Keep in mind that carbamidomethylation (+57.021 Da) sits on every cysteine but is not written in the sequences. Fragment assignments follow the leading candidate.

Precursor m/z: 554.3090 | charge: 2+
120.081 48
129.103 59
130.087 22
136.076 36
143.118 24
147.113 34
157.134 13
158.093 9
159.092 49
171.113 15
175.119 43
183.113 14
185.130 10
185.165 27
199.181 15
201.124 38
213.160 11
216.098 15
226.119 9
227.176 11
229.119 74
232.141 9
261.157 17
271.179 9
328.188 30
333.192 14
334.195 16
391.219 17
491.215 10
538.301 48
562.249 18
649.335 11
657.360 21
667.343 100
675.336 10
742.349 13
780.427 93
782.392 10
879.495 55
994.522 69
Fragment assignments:
667.343 → y5
780.427 → y6
229.119 → b2
994.522 → y8
879.495 → y7
538.301 → y4
175.119 → y1
201.124 → a2
136.076 → immonium Y
328.188 → b3
185.165 → internal-VI-CO
213.160 → internal-VI
649.335 → y5-H2O
158.093 → y1-NH3
271.179 → y2-NH3
Suggested sequence: IDVIESYLR 0.99
Modified residues: none | Elemental formula: C50H82N12O16 | Calculated mass: 1106.5972 Da | Precursor error: +5.7 ppm | Matched intensity: 57% | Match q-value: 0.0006 | Precursor neutral mass: 1106.603 Da | Order taken from the database: S6-L8

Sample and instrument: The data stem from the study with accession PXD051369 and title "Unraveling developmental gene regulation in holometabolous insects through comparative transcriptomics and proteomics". Organism of origin: Bombyx mori. Sample conditions: material: whole animal; time: pupa, day 3 post-pupation; stage: pupa. Enzymatic digestion was performed using trypsin. Spectra from Orbitrap Exploris 480, fragmentation method HCD.